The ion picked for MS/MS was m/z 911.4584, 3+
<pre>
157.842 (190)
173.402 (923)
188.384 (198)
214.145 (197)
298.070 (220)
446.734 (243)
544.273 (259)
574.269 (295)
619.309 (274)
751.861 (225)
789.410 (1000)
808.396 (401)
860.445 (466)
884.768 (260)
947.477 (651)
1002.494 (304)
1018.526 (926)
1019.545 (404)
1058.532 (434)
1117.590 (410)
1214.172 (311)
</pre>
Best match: IDPLEGFTETEAAQLVASAGIEEVSR
Chance of being right: 90%
Formula: C118H190N30O44; Error: -0.7 ppm; Backbone bonds with an ion: 7 of 25; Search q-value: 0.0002; Taxon: Ferrimicrobium acidiphilum; Observed mass: 2731.353 Da; Cleavage: one end was not made by the enzyme; Order not fixed by the main ion series: I1-E9, T10-L15, G20-I21, E22-R26
Fragment matches: 789.41 y7; 1018.53 y10; 947.48 y9; 860.45 y8; 1117.59 y11; 1002.49 b9; 619.31 y5

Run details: Sample source (organism): Ferrimicrobium acidiphilum DSM 19497. The sample: strain: DSM 19497; material: cells. The proteins underwent trypsin digestion. The peptide ions were fragmented by HCD; the mass spectrometer was Orbitrap Fusion.